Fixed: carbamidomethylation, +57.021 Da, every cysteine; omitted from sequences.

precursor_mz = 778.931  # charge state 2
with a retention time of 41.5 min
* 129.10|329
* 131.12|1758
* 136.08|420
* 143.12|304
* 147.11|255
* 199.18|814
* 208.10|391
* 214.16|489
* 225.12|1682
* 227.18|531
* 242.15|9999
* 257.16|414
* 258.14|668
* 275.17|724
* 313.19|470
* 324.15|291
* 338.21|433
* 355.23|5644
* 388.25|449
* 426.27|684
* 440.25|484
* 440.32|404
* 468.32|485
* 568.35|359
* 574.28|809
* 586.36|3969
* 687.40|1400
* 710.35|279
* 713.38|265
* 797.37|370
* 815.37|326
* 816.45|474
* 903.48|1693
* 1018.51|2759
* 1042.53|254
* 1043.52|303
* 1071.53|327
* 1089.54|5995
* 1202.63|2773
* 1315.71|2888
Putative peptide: LQLIADSETPTIQK - 0.99
Molecular formula: C68H117N17O24
Cleavages seen: 11 of 13
Source protein: Tumor necrosis factor ligand superfamily member 13B (TNFSF13B, Q9Y275)
Location: 147-160
Organism: Homo sapiens
Precursor neutral mass: 1555.847 Da
Order not fixed by the main ion series: L1-Q2, P10-T11
Peak assignments:
* 129.10|329 = y1-H2O
* 131.12|1758 = unknown
* 136.08|420 = unknown
* 143.12|304 = unknown
* 147.11|255 = y1
* 199.18|814 = int LI-CO
* 208.10|391 = unknown
* 214.16|489 = a2
* 225.12|1682 = b2-NH3
* 227.18|531 = int LI
* 242.15|9999 = b2
* 257.16|414 = y2-H2O
* 258.14|668 = y2-NH3
* 275.17|724 = y2
* 313.19|470 = unknown
* 324.15|291 = unknown
* 338.21|433 = b3-NH3
* 355.23|5644 = b3
* 388.25|449 = y3
* 426.27|684 = int QLIA
* 440.25|484 = int PTIQ
* 440.32|404 = unknown
* 468.32|485 = b4
* 568.35|359 = y5-H2O
* 574.28|809 = unknown
* 586.36|3969 = y5
* 687.40|1400 = y6
* 710.35|279 = unknown
* 713.38|265 = y13-H2O++
* 797.37|370 = unknown
* 815.37|326 = unknown
* 816.45|474 = y7
* 903.48|1693 = y8
* 1018.51|2759 = y9
* 1042.53|254 = unknown
* 1043.52|303 = unknown
* 1071.53|327 = y10-H2O
* 1089.54|5995 = y10
* 1202.63|2773 = y11
* 1315.71|2888 = y12

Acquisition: Organism of origin: Homo sapiens. Precursors were fragmented using HCD.